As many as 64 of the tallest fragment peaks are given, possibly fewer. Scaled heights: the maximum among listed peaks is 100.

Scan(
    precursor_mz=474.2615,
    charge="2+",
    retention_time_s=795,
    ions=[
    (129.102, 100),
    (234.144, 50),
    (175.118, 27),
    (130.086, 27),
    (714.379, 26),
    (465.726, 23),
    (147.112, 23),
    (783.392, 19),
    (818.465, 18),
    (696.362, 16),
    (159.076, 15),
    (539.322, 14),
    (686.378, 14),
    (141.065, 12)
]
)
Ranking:
#1 KELQSGASK: low
#2 ESVRIESK: very low
Measured neutral mass: 946.508 Da
Peak assignments for the leading candidate: {"y1-H2O": 129.102, "y1-NH3": 130.086, "internal AS-H2O": 141.065, "y1": 147.112, "internal AS": 159.076, "y2": 234.144, "a7": 686.378, "b7-H2O": 696.362, "b7": 714.379, "b8-H2O": 783.392}

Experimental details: Recorded for this sample: material: resting conidia. Digested with trypsin. Mass spectrometer: Q Exactive.